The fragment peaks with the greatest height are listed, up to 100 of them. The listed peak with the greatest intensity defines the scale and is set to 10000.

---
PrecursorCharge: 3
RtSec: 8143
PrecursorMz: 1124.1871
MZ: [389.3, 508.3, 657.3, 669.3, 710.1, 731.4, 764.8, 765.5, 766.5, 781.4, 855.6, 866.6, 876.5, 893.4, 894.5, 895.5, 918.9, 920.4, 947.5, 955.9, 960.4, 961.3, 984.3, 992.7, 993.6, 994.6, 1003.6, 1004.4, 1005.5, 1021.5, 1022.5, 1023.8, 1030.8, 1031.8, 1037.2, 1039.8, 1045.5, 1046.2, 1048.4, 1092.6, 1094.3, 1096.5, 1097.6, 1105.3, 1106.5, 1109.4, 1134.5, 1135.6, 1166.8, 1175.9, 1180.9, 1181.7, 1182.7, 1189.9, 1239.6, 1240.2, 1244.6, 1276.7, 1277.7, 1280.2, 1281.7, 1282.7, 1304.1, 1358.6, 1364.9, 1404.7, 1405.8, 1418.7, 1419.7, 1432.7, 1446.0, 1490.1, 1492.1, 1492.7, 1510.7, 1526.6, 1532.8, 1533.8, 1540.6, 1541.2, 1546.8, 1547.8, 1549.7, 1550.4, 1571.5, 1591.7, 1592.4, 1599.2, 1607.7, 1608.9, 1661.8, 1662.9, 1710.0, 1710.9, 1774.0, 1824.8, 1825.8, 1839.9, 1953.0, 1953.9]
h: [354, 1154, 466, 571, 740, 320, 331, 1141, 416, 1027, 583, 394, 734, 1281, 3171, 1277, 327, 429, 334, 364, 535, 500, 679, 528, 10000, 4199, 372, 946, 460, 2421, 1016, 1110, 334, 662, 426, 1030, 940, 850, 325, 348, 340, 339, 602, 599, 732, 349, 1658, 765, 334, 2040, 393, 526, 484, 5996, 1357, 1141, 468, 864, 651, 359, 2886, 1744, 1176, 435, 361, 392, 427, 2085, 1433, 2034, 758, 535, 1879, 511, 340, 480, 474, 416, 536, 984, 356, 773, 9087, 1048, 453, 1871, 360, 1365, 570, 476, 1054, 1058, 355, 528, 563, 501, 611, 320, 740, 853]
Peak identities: y3 (389.3), b2 (508.3), y6 (765.5), y6 M+1 (766.5), b5 (781.4), y13++ (855.6), y7 (893.4), b6 (894.5), b6 M+1 (895.5), b7 (993.6), b7 M+1 (994.6), y8-H2O (1003.6), y8-NH3 (1004.4), y8-NH3 M+1 (1005.5), y8 (1021.5), y8 M+1 (1022.5), b17++ (1045.5), y9 (1134.5), y9 M+1 (1135.6), b19++ (1175.9), y20++ (1189.9), b20++ or y21++ (1239.6), b10 (1276.7), b10 M+1 (1277.7), y10 (1281.7), y10 M+1 (1282.7), b21++ (1304.1), b11 (1404.7), b11 M+1 (1405.8), y11 (1418.7), y11 M+1 (1419.7), b24++ (1492.1), b13 (1532.8), b13 M+1 (1533.8), y12 (1546.8), b25++ (1549.7), b26++ (1599.2), b14 (1661.8), b14 M+1 (1662.9), b15 (1824.8), b15 M+1 (1825.8), b16 (1953.0), b16 M+1 (1953.9)
Call: (tmt)-YDGS(fo)TIVPGEQGAEYQHFIQQC(cam)TDDVR
Assignment confidence: toss-up, 55%
Lower-ranked matches: (tmt)-YDGST(fo)IVPGEQGAEYQHFIQQC(cam)TDDVR, long shot, 35%
These differ only in where the modification sits.
Protein: Coactosin-like protein (COTL1, Q14019)
Position in protein: 31-57
Precursor neutral mass: 3369.539 Da

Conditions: Biological source: Homo sapiens. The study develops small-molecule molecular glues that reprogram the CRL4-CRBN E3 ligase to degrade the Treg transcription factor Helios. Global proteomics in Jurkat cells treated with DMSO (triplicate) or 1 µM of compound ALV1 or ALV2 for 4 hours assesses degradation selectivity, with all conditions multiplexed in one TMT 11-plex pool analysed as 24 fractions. Sample conditions: run type: fraction series; strain: Jurkat; material: cells; health: T-cell acute lymphoblastic leukemia cell line; time: 4 hours; tmt channels: vehicle (DMSO) x3, ALV1 1 µM, ALV2 1 µM; fraction: 15. Proteolytic enzyme: trypsin. These are CID spectra acquired on Orbitrap Fusion Lumos. The fragment scans are low resolution (about ±0.5 m/z).